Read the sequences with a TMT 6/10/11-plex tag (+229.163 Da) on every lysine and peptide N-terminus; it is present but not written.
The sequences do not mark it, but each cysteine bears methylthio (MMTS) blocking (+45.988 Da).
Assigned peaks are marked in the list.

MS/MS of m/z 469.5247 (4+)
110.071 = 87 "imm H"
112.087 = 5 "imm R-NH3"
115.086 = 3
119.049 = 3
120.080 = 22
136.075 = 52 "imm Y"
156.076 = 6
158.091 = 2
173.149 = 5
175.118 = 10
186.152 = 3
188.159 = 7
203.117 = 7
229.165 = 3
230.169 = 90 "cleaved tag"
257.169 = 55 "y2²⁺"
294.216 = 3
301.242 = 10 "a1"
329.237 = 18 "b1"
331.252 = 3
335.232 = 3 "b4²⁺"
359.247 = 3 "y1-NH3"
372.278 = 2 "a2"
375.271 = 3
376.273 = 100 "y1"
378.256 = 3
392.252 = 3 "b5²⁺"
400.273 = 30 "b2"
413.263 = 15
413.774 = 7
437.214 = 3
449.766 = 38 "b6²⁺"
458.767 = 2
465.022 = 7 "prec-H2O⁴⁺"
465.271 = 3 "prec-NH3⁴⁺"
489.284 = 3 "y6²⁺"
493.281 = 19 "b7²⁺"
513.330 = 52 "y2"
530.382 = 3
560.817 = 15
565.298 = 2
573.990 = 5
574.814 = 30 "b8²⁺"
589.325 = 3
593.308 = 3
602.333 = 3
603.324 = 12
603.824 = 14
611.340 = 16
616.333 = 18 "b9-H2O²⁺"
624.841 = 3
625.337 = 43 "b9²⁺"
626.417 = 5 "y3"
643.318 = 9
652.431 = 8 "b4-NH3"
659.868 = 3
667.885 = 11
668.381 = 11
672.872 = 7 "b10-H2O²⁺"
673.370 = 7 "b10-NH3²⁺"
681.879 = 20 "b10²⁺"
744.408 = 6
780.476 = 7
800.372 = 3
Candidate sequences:
1. VALRNDSYTLHK - 0.99
Chemical formula: C78[13C]8H141N21[15N]2O23
Calculated mass: 1874.0780 Da
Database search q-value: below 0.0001
Residues the ladder does not order: L3-R4

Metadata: The study's record names Mus musculus and Rattus norvegicus. Digest: trypsin. Data acquired on Q Exactive HF.